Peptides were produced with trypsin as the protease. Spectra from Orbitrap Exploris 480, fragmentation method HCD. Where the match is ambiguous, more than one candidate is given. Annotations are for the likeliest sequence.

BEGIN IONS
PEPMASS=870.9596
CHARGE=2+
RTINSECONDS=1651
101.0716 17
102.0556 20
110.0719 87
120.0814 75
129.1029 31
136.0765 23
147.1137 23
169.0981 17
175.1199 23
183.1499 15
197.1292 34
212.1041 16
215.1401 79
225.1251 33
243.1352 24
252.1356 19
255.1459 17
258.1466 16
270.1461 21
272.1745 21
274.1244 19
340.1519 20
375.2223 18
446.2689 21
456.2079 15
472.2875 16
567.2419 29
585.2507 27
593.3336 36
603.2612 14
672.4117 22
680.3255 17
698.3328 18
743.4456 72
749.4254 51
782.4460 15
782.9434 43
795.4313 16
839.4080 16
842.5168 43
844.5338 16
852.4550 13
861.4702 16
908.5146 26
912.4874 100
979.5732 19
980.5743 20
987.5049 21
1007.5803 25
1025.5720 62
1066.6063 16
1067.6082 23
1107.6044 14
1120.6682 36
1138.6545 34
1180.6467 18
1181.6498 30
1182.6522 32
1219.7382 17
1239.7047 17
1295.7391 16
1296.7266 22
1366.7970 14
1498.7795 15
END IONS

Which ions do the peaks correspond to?
- a1, 102.0556
- imm F, 120.0814
- y1-H2O, 129.1029
- imm Y, 136.0765
- y1, 147.1137
- a2, 215.1401
- b2-H2O, 225.1251
- b2, 243.1352
- y2-H2O, 258.1466
- b3-H2O, 340.1519
- y3, 375.2223
- y4, 446.2689
- b6-H2O, 585.2507
- y5, 593.3336
- b6, 603.2612
- b7-H2O, 698.3328
- y7, 749.4254
- y8, 912.4874
- y9, 1025.5720
- y10, 1138.6545
- y11, 1239.7047
- y12, 1296.7266
- y14, 1498.7795

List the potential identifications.
ELDSGTLIYGVFAVEK
Posterior probability: 99%

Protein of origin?
Interferon-activable protein 202 (Ifi202, Q9R002), residues 163 to 178; number of other genes with the same peptide: 1.

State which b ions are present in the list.
b2 and b6.

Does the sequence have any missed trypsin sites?
No.

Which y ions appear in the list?
y1, y3, y4, y5, y7, y8, y9, y10, y11, y12 and y14.